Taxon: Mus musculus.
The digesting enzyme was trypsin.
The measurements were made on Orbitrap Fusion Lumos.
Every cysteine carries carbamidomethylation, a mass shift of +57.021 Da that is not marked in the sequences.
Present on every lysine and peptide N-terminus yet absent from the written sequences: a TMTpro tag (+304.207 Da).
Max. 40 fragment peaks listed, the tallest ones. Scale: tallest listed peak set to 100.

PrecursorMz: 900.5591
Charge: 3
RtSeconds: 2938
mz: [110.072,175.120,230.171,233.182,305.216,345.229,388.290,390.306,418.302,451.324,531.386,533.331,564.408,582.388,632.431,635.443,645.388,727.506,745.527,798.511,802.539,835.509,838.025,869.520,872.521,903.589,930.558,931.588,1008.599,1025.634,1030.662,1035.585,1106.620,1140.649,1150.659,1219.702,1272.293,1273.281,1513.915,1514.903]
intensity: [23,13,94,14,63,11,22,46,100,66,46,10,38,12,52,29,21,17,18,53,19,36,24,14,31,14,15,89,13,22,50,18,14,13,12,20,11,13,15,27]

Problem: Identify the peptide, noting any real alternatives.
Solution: ILTLGEVPKDQVYALK
Est. probability: 0.99

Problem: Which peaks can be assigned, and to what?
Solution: cleaved tag 305.216, a1+ 390.306, b1+ 418.302, y1+ 451.324, b2+ 531.386, y2+ 564.408, b3+ 632.431, y3+ 635.443, b4-H2O+ 727.506, b4+ 745.527, y4+ 798.511, b5+ 802.539, y9++ 835.509, b10++ 838.025, internal-PKDQV 872.521, a6+ 903.589, b6+ 931.588, y6-NH3+ 1008.599, y6+ 1025.634, b7+ 1030.662, internal-PKDQVY 1035.585, y7+ 1140.649

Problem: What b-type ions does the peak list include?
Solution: b1, b2, b3, b4, b5, b6, b7 and b10.

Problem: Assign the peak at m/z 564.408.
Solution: The ion y2+ accounts for m/z 564.408: the last 2 residues (LK), charge 1+.